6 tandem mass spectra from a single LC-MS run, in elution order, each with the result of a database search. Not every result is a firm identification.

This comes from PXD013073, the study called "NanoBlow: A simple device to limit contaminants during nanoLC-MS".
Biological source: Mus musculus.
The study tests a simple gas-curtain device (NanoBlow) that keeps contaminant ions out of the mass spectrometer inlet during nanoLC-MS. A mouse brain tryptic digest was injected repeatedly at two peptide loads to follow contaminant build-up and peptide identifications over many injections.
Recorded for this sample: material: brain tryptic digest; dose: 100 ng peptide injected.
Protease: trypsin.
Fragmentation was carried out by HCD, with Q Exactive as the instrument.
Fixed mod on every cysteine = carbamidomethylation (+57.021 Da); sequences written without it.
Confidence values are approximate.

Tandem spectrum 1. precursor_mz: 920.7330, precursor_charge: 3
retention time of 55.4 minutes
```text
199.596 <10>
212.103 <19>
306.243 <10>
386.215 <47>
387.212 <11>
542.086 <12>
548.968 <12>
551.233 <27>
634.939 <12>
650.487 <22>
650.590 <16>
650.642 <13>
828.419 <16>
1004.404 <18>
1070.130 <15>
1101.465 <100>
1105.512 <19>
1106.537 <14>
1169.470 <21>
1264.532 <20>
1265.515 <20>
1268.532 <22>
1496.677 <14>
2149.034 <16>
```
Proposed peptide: none found

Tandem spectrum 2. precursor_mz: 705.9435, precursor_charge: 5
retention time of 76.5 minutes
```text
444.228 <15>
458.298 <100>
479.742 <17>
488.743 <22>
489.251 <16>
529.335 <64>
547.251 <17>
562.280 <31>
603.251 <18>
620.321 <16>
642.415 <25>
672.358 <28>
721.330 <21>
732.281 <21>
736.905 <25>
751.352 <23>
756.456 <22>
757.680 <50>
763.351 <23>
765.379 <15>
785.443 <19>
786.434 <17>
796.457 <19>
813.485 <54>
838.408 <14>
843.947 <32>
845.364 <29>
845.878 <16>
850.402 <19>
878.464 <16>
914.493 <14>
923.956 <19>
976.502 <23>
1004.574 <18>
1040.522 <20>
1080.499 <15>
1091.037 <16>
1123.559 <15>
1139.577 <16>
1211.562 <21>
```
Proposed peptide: unassigned

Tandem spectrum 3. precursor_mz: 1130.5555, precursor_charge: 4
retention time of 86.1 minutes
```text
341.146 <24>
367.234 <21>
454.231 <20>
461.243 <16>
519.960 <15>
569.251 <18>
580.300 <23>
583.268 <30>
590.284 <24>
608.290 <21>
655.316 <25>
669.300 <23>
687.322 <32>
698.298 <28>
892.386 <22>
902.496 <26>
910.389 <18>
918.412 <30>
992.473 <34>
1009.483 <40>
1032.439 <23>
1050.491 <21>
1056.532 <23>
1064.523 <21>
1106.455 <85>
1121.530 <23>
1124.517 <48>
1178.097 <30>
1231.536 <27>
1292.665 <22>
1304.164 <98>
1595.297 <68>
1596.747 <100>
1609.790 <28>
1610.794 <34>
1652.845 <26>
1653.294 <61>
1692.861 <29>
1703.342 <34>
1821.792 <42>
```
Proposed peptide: unidentified

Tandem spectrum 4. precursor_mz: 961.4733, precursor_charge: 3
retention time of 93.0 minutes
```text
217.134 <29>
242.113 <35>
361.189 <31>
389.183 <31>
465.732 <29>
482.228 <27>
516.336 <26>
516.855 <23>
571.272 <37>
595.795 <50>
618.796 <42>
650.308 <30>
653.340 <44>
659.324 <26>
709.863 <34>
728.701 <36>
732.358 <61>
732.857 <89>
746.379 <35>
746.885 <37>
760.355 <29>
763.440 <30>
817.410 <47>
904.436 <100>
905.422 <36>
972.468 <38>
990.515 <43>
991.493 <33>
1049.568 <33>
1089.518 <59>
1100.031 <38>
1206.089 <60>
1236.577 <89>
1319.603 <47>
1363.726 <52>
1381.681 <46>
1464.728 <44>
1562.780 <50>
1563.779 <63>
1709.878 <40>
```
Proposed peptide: not identified

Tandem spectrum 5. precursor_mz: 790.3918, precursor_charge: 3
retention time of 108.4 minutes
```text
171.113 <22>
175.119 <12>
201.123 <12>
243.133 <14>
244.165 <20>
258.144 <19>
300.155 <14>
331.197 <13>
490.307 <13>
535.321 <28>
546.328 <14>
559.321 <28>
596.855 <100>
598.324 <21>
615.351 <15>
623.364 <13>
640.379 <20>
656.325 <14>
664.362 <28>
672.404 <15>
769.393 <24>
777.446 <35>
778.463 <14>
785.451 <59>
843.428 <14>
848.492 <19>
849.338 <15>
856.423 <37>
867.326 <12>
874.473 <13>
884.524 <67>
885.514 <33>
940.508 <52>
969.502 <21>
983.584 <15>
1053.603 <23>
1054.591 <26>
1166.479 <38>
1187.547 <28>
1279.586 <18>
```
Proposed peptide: unassigned

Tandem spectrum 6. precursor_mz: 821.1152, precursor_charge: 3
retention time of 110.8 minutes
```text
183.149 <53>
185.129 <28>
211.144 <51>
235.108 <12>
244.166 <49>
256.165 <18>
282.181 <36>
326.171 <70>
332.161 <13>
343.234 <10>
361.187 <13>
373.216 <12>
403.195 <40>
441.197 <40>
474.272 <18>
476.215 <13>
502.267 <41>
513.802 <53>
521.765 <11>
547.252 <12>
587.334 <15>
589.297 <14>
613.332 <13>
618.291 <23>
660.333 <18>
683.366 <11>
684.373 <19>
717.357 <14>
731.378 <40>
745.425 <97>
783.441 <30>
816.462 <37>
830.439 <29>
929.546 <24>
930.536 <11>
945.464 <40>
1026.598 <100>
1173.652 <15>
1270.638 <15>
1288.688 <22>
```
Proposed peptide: unassigned